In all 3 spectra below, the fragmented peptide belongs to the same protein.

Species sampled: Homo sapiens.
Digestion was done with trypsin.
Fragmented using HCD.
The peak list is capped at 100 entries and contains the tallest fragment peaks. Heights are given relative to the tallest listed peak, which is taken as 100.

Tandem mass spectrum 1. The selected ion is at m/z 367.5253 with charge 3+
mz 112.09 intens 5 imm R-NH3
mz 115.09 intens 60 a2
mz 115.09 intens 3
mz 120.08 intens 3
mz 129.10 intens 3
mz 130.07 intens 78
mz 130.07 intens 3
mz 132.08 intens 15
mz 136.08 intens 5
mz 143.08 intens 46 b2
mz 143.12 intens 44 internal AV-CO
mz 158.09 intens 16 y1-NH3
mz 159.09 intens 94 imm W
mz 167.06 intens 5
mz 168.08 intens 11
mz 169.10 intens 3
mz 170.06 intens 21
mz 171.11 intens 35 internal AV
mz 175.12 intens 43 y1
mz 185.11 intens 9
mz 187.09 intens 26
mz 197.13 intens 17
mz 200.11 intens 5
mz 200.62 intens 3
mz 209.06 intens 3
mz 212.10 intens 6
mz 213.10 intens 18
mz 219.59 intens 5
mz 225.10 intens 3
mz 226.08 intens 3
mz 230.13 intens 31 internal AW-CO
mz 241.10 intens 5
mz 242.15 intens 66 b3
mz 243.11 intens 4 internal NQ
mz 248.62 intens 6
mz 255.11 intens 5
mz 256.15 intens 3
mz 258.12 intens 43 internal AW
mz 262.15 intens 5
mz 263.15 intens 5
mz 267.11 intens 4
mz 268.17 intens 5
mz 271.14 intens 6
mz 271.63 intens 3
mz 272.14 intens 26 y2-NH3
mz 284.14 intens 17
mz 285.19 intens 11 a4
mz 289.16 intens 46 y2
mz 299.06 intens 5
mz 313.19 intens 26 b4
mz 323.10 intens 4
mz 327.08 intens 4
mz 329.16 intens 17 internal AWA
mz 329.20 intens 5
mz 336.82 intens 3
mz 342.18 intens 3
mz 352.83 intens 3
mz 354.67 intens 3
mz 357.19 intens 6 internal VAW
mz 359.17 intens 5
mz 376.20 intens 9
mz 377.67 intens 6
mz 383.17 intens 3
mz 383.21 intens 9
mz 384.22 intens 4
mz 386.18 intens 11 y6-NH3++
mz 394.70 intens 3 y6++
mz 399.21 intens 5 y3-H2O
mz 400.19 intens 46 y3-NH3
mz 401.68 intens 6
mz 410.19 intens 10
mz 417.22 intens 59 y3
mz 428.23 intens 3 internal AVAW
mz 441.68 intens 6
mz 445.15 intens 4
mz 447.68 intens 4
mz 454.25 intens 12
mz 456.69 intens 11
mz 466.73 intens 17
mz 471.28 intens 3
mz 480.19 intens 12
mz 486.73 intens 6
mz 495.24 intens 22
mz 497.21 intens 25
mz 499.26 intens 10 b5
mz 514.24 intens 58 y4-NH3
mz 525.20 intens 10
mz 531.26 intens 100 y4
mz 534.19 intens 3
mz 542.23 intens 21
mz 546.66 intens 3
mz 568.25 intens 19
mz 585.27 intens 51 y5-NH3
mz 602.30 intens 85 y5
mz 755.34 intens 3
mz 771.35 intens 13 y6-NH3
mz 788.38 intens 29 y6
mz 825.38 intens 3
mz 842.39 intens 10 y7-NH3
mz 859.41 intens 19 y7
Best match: AAVAWANQNR - almost certain

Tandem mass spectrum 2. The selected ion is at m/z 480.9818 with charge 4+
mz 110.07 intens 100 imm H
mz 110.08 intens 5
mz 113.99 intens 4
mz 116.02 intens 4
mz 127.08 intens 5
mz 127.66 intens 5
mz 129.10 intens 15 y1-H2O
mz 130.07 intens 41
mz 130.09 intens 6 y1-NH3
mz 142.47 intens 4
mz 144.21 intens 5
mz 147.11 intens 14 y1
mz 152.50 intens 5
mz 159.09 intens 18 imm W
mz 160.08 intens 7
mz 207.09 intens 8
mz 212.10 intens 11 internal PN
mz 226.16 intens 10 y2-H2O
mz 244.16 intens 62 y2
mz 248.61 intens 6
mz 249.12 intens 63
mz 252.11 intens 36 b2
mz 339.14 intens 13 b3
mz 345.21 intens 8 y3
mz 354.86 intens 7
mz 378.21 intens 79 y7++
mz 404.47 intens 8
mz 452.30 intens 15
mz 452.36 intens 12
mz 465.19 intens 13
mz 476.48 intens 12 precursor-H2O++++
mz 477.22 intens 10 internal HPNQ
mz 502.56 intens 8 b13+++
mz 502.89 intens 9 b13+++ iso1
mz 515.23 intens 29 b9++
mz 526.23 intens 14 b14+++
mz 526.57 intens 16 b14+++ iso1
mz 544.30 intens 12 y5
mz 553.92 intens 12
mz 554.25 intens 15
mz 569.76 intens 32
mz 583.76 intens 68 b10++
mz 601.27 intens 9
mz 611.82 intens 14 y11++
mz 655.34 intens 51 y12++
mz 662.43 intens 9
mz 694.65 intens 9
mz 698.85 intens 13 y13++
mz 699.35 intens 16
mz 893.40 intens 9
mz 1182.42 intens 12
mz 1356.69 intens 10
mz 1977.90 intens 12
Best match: HNSWSSSSRHPNQATPK - almost certain

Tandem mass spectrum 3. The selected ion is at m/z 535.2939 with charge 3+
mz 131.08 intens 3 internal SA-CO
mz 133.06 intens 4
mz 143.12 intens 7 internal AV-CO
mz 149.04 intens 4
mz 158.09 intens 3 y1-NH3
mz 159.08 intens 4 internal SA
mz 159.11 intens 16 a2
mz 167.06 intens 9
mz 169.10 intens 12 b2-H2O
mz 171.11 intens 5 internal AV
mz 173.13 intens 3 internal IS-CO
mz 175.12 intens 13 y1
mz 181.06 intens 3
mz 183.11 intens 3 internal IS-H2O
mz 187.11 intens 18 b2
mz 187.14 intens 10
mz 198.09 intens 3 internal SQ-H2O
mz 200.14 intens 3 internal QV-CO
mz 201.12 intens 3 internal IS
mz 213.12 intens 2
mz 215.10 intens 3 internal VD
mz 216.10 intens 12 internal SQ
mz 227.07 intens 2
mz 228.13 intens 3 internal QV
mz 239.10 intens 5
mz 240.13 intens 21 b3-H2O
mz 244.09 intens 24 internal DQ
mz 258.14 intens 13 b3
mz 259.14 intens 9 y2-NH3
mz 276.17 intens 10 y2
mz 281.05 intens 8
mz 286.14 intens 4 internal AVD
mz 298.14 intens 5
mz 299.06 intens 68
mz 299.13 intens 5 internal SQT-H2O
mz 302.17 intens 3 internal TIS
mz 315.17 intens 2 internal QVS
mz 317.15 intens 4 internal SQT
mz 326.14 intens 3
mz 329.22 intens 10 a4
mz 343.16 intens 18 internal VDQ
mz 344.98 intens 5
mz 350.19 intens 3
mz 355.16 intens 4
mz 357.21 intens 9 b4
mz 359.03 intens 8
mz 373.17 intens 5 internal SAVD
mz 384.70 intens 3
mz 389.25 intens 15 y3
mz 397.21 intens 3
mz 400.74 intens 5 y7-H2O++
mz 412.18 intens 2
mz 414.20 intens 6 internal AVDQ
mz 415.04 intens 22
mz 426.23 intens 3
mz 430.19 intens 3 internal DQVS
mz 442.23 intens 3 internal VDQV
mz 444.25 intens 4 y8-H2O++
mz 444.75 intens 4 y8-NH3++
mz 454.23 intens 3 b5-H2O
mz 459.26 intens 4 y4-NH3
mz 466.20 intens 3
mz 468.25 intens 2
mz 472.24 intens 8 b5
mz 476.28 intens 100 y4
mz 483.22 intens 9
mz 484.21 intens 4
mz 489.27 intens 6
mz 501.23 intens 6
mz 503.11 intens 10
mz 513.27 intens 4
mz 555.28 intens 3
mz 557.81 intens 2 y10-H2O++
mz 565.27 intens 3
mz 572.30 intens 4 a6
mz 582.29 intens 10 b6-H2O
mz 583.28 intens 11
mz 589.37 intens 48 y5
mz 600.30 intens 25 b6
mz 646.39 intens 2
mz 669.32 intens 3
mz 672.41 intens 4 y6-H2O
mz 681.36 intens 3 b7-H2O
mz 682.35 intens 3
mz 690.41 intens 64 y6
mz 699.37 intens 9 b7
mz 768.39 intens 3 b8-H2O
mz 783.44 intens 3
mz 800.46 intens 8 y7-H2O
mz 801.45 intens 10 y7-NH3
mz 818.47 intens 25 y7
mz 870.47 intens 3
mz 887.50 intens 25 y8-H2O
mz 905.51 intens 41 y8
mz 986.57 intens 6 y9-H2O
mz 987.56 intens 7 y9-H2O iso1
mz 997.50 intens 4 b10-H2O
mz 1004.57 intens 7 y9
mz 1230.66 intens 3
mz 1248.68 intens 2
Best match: VSAVDQVSQTISLTR - almost certain

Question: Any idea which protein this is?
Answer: Enhancer of mRNA-decapping protein 3 (EDC3, Q96F86).

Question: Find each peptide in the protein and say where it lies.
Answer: VSAVDQVSQTISLTR (25-39), HNSWSSSSRHPNQATPK (159-175), AAVAWANQNR (427-436).

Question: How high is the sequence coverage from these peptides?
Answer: The protein has 508 residues and they cover 42 of them (8%).